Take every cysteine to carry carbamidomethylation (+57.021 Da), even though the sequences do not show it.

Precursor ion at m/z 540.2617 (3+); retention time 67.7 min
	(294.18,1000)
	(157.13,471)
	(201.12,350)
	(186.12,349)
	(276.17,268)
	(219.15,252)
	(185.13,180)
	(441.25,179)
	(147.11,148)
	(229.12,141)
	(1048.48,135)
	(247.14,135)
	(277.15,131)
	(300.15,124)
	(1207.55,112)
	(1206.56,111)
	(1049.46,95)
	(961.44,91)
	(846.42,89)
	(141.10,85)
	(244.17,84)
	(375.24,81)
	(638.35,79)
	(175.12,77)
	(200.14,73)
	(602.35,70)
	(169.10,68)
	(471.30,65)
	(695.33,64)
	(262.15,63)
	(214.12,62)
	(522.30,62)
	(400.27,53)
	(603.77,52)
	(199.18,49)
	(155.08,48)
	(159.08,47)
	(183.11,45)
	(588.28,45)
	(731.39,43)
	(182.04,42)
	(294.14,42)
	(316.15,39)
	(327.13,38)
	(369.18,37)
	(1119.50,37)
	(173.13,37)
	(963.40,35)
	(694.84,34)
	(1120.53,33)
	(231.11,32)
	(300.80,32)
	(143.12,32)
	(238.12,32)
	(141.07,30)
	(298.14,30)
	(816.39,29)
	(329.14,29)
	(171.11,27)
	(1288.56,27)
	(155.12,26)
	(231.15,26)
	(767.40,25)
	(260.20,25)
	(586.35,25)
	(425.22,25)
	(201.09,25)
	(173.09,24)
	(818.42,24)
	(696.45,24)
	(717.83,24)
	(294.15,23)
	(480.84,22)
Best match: ALDISASDDEMARPK - 0.99
Formula: C66H111N19O26S
Monoisotopic mass: 1617.7668 Da
Share of listed intensity explained: 28%
Bonds covered: 13 of 14
From protein: Acylamino-acid-releasing enzyme (Apeh, P13676)
Residues: 181-195
Taxon: Rattus norvegicus
Observed mass: 1617.763 Da
Residues the ladder does not order: A1-L2
Peak assignments: 147.11 y_1, 157.13 a_2, 185.13 b_2, 244.17 y_2, 298.14 int. DIS-H2O, 300.15 b_3, 316.15 int. DIS, 400.27 y_3, 471.30 y_4, 602.35 y_5, 603.77 y_11++, 717.83 y_13++, 731.39 y_6, 846.42 y_7, 961.44 y_8, 1048.48 y_9, 1119.50 y_10, 1206.56 y_11

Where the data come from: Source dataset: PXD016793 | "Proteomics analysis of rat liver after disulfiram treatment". Sample: Rattus norvegicus. Peptides were generated by digestion with trypsin. Measured on Q Exactive (HCD).